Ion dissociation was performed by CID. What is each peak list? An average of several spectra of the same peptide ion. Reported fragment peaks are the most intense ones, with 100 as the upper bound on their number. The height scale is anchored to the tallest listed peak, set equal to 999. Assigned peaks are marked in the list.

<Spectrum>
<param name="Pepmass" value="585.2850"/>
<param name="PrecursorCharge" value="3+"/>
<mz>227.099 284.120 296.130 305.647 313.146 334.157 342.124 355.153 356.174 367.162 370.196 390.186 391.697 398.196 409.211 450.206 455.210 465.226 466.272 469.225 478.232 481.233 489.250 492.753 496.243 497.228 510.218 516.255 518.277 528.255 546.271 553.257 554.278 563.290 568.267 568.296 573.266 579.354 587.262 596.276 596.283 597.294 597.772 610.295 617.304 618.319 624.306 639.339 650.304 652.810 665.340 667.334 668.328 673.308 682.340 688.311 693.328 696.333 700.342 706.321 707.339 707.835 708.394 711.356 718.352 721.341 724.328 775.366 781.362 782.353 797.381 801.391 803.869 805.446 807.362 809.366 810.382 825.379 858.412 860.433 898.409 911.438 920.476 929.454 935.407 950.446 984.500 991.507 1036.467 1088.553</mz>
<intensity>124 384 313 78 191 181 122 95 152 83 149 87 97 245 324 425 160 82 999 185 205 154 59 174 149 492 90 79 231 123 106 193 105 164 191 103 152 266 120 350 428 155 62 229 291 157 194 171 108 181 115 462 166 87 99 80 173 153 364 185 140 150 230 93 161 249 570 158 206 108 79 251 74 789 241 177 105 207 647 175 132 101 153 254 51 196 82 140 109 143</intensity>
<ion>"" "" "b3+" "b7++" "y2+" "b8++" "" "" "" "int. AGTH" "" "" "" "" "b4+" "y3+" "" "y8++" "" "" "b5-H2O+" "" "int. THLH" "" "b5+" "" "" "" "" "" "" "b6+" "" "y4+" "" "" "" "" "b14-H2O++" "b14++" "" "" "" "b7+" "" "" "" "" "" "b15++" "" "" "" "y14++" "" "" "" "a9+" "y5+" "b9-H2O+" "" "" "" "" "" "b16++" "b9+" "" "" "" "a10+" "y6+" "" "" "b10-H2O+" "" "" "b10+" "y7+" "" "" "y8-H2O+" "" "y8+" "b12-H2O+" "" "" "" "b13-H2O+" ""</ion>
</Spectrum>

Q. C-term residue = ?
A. Phenylalanine, i.e. F.

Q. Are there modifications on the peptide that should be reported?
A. Modifications to report: none.

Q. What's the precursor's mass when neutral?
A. (m/z − 1.00728) × 3 = 1752.833 Da.

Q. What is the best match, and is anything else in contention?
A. HGTLSGGGGTAGTHLHFF (firm, 99%)

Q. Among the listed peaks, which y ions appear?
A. y2, y3, y4, y5, y6, y7, y8 and y14.